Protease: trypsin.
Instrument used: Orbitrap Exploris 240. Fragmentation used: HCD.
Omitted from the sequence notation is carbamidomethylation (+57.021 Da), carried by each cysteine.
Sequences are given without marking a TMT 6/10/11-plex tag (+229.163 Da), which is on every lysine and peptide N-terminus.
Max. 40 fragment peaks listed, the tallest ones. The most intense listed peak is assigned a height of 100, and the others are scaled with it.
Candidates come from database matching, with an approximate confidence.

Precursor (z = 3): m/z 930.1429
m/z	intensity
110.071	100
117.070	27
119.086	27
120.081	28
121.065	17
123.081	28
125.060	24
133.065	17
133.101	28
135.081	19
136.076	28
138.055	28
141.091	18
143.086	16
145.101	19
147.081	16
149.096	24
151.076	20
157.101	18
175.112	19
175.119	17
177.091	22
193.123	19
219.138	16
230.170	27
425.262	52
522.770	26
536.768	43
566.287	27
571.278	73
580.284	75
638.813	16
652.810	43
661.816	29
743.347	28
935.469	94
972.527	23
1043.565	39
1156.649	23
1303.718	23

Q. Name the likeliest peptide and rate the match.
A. LQEGYDHSYYFIATFIADHIR (very strong)

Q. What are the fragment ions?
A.
110.071: Imm-H
120.081: Imm-F
136.076: Imm-Y
175.119: y1
230.170: whole tag
425.262: y3
536.768: b7²⁺
571.278: b8-H2O²⁺
580.284: b8²⁺
652.810: b9-H2O²⁺
661.816: b9²⁺
743.347: b10²⁺
935.469: b6
972.527: y8
1043.565: y9
1156.649: y10
1303.718: y11

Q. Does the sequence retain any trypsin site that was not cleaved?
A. Missed sites: 0.

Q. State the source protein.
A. S-formylglutathione hydrolase (Esd, Q9R0P3), residues 254 to 274.

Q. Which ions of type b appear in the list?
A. b6, b7, b8, b9 and b10.

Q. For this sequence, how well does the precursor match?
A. That is an error of +7.5 ppm, since the calculated m/z is 930.1359.